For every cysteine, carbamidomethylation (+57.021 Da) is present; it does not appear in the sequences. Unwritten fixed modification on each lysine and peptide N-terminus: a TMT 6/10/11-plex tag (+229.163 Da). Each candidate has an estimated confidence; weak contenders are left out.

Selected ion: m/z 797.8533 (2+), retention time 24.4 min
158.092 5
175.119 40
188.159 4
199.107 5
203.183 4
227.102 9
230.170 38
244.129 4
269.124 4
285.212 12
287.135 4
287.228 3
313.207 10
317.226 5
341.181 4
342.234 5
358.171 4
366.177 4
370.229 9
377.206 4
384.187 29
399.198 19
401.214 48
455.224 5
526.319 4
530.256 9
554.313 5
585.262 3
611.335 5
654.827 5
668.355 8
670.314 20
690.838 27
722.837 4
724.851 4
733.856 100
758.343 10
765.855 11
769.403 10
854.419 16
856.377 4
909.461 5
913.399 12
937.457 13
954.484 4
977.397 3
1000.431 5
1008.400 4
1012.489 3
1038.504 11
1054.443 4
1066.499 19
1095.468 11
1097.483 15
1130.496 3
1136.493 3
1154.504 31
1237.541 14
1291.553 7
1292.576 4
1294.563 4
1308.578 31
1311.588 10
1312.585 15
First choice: M[Oxidation]GPSGGEGM[Oxidation]EPER (very strong, 99%)
Elemental formula: C60[13C]4H104N17[15N]O25S2
Precursor error: -2.9 ppm
Matched intensity: 44%
From protein: LIM and SH3 domain protein 1 (LASP1, Q14847)
Residues: 131-143
Organism: Homo sapiens
Residues the ladder does not order: G2-S4, G5-M9
Fragment ions:
- y(1)-NH3, 158.092
- y(1), 175.119
- cleaved tag, 230.170
- y(2)-NH3, 287.135
- b(2)-CH4SO, 370.229
- b(1), 377.206
- y(3)-NH3, 384.187
- y(3), 401.214
- y(4), 530.256
- b(4)-CH4SO, 554.313
- b(5)-CH4SO, 611.335
- b(6)-CH4SO, 668.355
- y(6)-CH4SO, 670.314
- parent-CH4SO^2, 765.855
- b(8)-CH4SO, 854.419
- y(8)-CH4SO, 856.377
- y(9)-CH4SO, 913.399
- y(9), 977.397
- y(10)-CH4SO, 1000.431
- y(11)-CH4SO, 1097.483
- b(10)-CH4SO, 1130.496
- y(12)-CH4SO, 1154.504
- b(11), 1291.553

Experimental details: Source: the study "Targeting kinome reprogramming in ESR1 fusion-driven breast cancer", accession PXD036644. The study covers Homo sapiens and Mus musculus. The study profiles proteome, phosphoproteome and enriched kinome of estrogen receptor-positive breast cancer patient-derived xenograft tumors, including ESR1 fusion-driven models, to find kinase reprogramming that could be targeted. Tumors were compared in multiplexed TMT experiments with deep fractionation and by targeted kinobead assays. Experimental condition: material: patient-derived xenograft tumor; clinical group: ER-positive breast cancer; fraction: 04. The peptides result from digestion with trypsin. Acquisition: HCD on LTQ Orbitrap.